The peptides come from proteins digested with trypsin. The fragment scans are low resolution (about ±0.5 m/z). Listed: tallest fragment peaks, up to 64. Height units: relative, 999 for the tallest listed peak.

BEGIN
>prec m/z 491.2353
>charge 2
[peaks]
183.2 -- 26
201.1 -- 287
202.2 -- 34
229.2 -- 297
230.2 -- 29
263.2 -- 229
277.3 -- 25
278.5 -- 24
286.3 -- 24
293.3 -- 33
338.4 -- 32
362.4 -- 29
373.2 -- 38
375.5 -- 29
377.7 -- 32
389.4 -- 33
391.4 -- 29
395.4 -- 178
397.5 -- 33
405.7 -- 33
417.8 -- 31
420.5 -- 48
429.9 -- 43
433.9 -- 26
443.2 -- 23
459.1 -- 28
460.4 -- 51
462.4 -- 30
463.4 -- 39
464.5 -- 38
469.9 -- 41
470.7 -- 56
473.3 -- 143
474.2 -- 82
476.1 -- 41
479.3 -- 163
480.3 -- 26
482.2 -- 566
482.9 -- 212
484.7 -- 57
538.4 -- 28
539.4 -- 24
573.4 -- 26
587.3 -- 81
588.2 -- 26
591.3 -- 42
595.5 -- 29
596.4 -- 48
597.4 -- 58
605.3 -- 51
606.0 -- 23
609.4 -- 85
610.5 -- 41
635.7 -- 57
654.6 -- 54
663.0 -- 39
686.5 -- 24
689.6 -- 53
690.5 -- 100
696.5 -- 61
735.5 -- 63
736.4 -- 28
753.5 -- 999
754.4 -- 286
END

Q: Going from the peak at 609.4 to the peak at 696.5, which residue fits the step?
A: The spacing of 87.1 matches serine (S), whose residue mass is 87.0.

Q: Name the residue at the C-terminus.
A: Arginine [R].

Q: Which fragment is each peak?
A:
  338.4 y2
  395.4 y3
  609.4 y5
  696.5 y6
  753.5 y7
  229.2 b2
  286.3 b3
  373.2 b4
  587.3 b6
  735.5 y7-H2O
  201.1 a2
  482.2 p-H2O(2+)
  588.2 b6 13C
  610.5 y5 13C
  754.4 y7 13C

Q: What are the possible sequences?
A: DIGSDVGYR
Estimated confidence: 99%
Alternatives: none in contention